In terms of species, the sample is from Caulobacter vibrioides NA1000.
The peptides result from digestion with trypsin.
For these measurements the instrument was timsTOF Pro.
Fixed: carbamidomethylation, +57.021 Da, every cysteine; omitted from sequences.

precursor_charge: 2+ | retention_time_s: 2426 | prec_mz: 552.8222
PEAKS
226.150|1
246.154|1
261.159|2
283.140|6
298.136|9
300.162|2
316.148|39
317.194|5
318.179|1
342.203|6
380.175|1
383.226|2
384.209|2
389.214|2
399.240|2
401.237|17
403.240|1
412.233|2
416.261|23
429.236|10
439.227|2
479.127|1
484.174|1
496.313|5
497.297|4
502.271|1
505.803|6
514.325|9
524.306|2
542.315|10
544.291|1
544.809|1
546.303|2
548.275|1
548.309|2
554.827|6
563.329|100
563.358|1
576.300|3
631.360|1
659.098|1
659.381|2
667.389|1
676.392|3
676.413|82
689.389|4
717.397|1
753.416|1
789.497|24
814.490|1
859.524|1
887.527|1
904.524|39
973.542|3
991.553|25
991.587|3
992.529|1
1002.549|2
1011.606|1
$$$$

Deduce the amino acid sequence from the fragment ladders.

With a charge of 2+, the precursor at m/z 552.8222 amounts to 1103.630 Da as a neutral molecule.

y-ion ladder, read starting at the C-terminus, from H2O plus a proton (19.018):
y2 246.154: +227.136 = possibly A + R, or L/I + N, or Q + V (order not shown)
y3 317.194: +71.040 = A
y4 416.261: +99.067 = V
y5 563.329: +147.068 = F
y6 676.413: +113.084 = L/I
y7 789.497: +113.084 = L/I
y8 904.524: +115.027 = D
y9 991.553: +87.029 = S
Step from the final y ion to the whole peptide (MH+): 113.08 = L/I

Starting from a proton (1.007), the b series reads from the N-terminus:
b? 316.148: +315.141 = possibly E + W (order not shown)
b? 429.236: +113.088 = L/I
b? 542.315: +113.079 = L/I
b? 689.389: +147.074 = F

Sequence with mass gaps: LSDLLFVA<gap 227.136>. I and L are not distinguished.

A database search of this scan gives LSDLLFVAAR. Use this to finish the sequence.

Gap 227.136 -> AR (227.138)
Whole peptide: calculated 1103.634 Da, measured 1103.630.

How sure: firm, 99%
Annotation: {"y2": 246.154, "int. LF": 261.159, "b3-H2O": 298.136, "y3-NH3": 300.162, "b3": 316.148, "y3": 317.194, "int. FVA": 318.179, "int. DLL": 342.203, "int. FVAA": 389.214, "y4-NH3": 399.240, "a4": 401.237, "y4": 416.261, "b4": 429.236, "a5": 514.325, "b5-H2O": 524.306, "b5": 542.315, "y5-NH3": 546.303, "y5": 563.329, "y6-NH3": 659.381, "y6": 676.413, "b6": 689.389, "y7": 789.497, "y8": 904.524, "y9-H2O": 973.542, "y9": 991.553}